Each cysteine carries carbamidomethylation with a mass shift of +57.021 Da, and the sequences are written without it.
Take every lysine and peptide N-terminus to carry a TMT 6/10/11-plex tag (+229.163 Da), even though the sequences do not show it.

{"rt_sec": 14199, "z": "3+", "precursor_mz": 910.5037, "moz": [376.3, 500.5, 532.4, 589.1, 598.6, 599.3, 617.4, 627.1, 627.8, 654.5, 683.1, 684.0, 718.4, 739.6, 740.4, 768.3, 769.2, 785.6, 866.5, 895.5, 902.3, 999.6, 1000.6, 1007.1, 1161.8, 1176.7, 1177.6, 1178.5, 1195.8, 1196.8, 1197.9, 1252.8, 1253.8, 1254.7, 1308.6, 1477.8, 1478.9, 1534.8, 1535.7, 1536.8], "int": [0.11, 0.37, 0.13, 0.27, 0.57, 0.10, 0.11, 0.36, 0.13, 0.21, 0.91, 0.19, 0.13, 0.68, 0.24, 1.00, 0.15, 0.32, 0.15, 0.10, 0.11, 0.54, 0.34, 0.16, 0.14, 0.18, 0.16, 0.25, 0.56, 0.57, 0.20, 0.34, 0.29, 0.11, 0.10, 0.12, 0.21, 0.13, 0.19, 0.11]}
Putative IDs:
#1 FVSGCDPAIMGIGPVPAITGALK (prob. 99%)
PTMs: only the fixed ones | Chemical formula: C118[13C]8H207N27[15N]2O33S2 | Calculated mass: 2728.5062 Da | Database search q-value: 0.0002 | Protein: 3-ketoacyl-CoA thiolase, mitochondrial (Acaa2, P13437) | Observed mass: 2728.489 Da
Annotated peaks:
ion	m/z
y1	376.3
y8²⁺	500.5
b8²⁺	532.4
b9²⁺	589.1
y10²⁺	598.6
y4	617.4
y11²⁺	627.1
b10²⁺	654.5
b11²⁺	683.1
y5	718.4
b12²⁺	739.6
b13²⁺	768.3
b6	895.5
y8	999.6
y8+i	1000.6
b9	1176.7
b9+i	1177.6
y10	1195.8
y11	1252.8
y11+i	1253.8
b12	1477.8
b13	1534.8

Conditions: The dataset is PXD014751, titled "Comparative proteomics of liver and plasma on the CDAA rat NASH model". Source species: Rattus norvegicus. The sample: strain: Han Wistar (RjHan:WI); time: 12 weeks on diet; diet: CDAA and CSAA animals mixed in one TMT plex. Digestion enzyme: trypsin. Setup: Orbitrap Fusion Lumos, CID. Low-resolution MS/MS; allow 0.5 m/z on fragment masses.